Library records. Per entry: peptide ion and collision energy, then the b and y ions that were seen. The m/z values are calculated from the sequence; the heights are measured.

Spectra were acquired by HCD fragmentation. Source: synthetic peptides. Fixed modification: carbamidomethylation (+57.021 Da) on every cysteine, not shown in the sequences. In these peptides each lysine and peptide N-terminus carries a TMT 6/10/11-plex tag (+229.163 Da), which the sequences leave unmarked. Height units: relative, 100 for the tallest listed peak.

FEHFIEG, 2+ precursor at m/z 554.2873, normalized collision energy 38
- 205.082 5 <y2>
- 318.166 5 <y3>
- 377.239 5 <b1>
- 395.708 67 <b4(2+)>
- 452.250 8 <b5(2+)>
- 506.281 44 <b2>
- 516.771 6 <b6(2+)>
- 643.340 100 <b3>
- 790.409 17 <b4>

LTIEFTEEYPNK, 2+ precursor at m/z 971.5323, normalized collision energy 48
- 343.254 100 <b1>
- 376.276 35 <y1>
- 444.302 88 <b2>
- 490.319 11 <y2>
- 557.386 21 <b3>
- 587.371 29 <y3>
- 686.429 35 <b4>
- 750.435 4 <y4>
- 833.497 9 <b5>
- 934.545 4 <b6>
- 1063.587 4 <b7>
- 1192.630 1 <b8>

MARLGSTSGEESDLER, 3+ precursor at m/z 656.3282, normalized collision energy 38
- 175.119 63 <y1>
- 294.678 10 <b3(2+)>
- 304.162 4 <y2>
- 361.211 6 <b1>
- 379.731 2 <b5(2+)>
- 417.246 58 <y3>
- 423.247 4 <b6(2+)>
- 432.248 6 <b2>
- 473.771 3 <b7(2+)>
- 517.287 5 <b8(2+)>
- 532.273 5 <y4>
- 545.797 7 <b9(2+)>
- 610.319 30 <b10(2+)>
- 619.305 18 <y5>
- 674.840 19 <b11(2+)>
- 718.356 11 <b12(2+)>
- 748.347 14 <y6>
- 775.870 100 <b13(2+)>
- 832.412 9 <b14(2+)>
- 877.390 5 <y7>
- 896.933 11 <b15(2+)>
- 934.411 14 <y8>
- 1021.443 12 <y9>
- 1122.491 6 <y10>
- 1209.523 2 <y11>
- 1266.544 3 <y12>
- 1379.629 2 <y13>

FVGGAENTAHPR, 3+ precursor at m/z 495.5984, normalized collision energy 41
- 175.119 38 <y1>
- 205.119 11 <y3(2+)>
- 240.638 2 <y4(2+)>
- 272.172 76 <y2>
- 291.161 1 <y5(2+)>
- 377.239 50 <b1>
- 409.231 30 <y3>
- 476.307 23 <b2>
- 480.268 33 <y4>
- 533.328 40 <b3>
- 581.315 22 <y5>
- 590.350 100 <b4>
- 661.387 48 <b5>
- 695.358 21 <y6>
- 790.430 25 <b6>
- 824.401 5 <y7>
- 904.473 9 <b7>
- 1005.520 1 <b8>
- 1009.481 2 <y10>

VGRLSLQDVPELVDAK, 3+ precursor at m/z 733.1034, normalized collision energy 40
- 271.684 3 <b3(2+)>
- 329.239 3 <b1>
- 371.742 2 <b5(2+)>
- 376.276 14 <y1>
- 386.260 1 <b2>
- 428.284 2 <b6(2+)>
- 447.313 40 <y2>
- 492.314 8 <b7(2+)>
- 542.361 1 <b3>
- 549.827 100 <b8(2+)>
- 550.332 42 <y8(2+)>
- 562.340 24 <y3>
- 599.361 8 <b9(2+)>
- 647.888 4 <b10(2+)>
- 661.408 13 <y4>
- 712.409 11 <b11(2+)>
- 768.951 2 <b12(2+)>
- 774.492 8 <y5>
- 855.561 1 <b6>
- 875.999 1 <b14(2+)>
- 903.535 4 <y6>
- 983.620 2 <b7>
- 1000.588 10 <y7>
- 1098.647 23 <b8>
- 1099.656 11 <y8>
- 1197.715 3 <b9>
- 1423.811 2 <b11>

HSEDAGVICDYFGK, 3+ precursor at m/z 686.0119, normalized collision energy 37
- 292.156 3 <b3(2+)>
- 349.669 21 <b4(2+)>
- 367.229 13 <b1>
- 376.276 17 <y1>
- 385.188 17 <b5(2+)>
- 413.698 79 <b6(2+)>
- 433.297 94 <y2>
- 454.261 6 <b2>
- 463.232 12 <b7(2+)>
- 519.775 1 <b8(2+)>
- 580.366 74 <y3>
- 583.304 7 <b3>
- 657.303 2 <b10(2+)>
- 698.331 29 <b4>
- 743.429 30 <y4>
- 769.368 16 <b5>
- 826.389 100 <b6>
- 858.456 25 <y5>
- 925.458 70 <b7>
- 1018.487 23 <y6>
- 1038.542 15 <b8>
- 1131.571 5 <y7>
- 1313.599 6 <b10>

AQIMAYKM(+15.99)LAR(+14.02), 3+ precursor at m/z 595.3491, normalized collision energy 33
- 189.135 100 <y1>
- 260.172 8 <y2>
- 301.207 33 <b1>
- 373.256 5 <y3>
- 429.266 36 <b2>
- 542.350 50 <b3>
- 556.328 14 <y7(2+)>
- 621.849 13 <y8(2+)>
- 632.878 76 <b7(2+)>
- 673.390 28 <b4>
- 678.391 11 <y9(2+)>
- 706.396 38 <b8(2+)>
- 742.420 21 <y10(2+)>
- 744.428 28 <b5>
- 762.938 32 <b9(2+)>
- 798.456 71 <b10(2+)>
- 907.491 7 <b6>

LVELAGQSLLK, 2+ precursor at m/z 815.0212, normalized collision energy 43
- 343.254 100 <b1>
- 376.276 64 <y1>
- 442.323 43 <b2>
- 489.360 26 <y2>
- 571.365 67 <b3>
- 602.444 9 <y3>
- 684.449 26 <b4>
- 689.476 12 <y4>
- 755.486 16 <b5>
- 812.508 8 <b6>
- 817.534 2 <y5>
- 874.556 11 <y6>
- 940.567 9 <b7>
- 945.593 9 <y7>
- 1027.599 7 <b8>
- 1058.677 5 <y8>
- 1140.683 2 <b9>
- 1187.720 4 <y9>
- 1253.767 2 <b10>
- 1286.788 3 <y10>

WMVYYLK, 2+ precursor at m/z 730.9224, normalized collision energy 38
- 376.276 90 <y1>
- 416.250 96 <b1>
- 489.360 53 <y2>
- 547.290 100 <b2>
- 646.358 83 <b3>
- 652.423 62 <y3>
- 809.422 59 <b4>
- 815.486 71 <y4>
- 914.555 44 <y5>
- 972.485 40 <b5>
- 1045.595 38 <y6>
- 1085.569 18 <b6>

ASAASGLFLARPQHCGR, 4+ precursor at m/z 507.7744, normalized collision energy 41
- 175.119 27 <y1>
- 232.140 5 <y2>
- 301.207 15 <b1>
- 377.674 12 <y6(2+)>
- 388.239 39 <b2>
- 392.171 7 <y3>
- 455.725 9 <y7(2+)>
- 459.276 81 <b3>
- 491.243 47 <y8(2+)>
- 529.230 7 <y4>
- 530.314 46 <b4>
- 547.785 68 <y9(2+)>
- 617.346 27 <b5>
- 621.320 100 <y10(2+)>
- 674.367 84 <b6>
- 677.862 11 <y11(2+)>
- 706.372 14 <y12(2+)>
- 749.888 10 <y13(2+)>
- 754.341 45 <y6>
- 787.451 16 <b7>

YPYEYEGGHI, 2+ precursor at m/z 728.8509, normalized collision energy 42
- 269.161 53 <y2>
- 326.182 9 <y3>
- 383.204 11 <y4>
- 393.234 100 <b1>
- 490.286 11 <b2>
- 512.246 4 <y5>
- 653.350 23 <b3>
- 675.310 3 <y6>
- 782.392 64 <b4>
- 804.352 1 <y7>
- 945.456 16 <b5>
- 967.416 2 <y8>
- 1064.468 3 <y9>
- 1074.498 10 <b6>
- 1131.520 13 <b7>
- 1188.541 11 <b8>

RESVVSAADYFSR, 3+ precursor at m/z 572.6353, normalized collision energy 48
- 175.119 100 <y1>
- 193.639 30 <b1(2+)>
- 258.161 35 <b2(2+)>
- 262.151 26 <y2>
- 301.677 74 <b3(2+)>
- 351.211 25 <b4(2+)>
- 386.271 16 <b1>
- 400.745 21 <b5(2+)>
- 409.219 23 <y3>
- 444.261 35 <b6(2+)>
- 479.780 21 <b7(2+)>
- 515.314 15 <b2>
- 572.283 91 <y4>
- 572.812 34 <b9(2+)>
- 602.346 25 <b3>
- 687.310 15 <y5>
- 701.414 22 <b4>
- 758.347 11 <y6>
- 800.483 5 <b5>
- 829.384 7 <y7>
- 887.515 4 <b6>
- 916.416 12 <y8>
- 1015.484 3 <y9>
- 1144.616 7 <b9>

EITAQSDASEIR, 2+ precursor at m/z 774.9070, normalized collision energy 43
- 175.119 63 <y1>
- 288.203 77 <y2>
- 359.213 100 <b1>
- 417.246 4 <y3>
- 472.297 34 <b2>
- 504.278 6 <y4>
- 573.345 33 <b3>
- 575.315 68 <y5>
- 644.382 27 <b4>
- 690.342 4 <y6>
- 772.440 15 <b5>
- 777.374 5 <y7>
- 859.472 3 <b6>
- 905.432 3 <y8>
- 974.499 16 <b7>
- 976.469 6 <y9>
- 1045.536 4 <b8>
- 1077.517 9 <y10>
- 1132.568 3 <b9>
- 1190.601 7 <y11>
- 1261.611 2 <b10>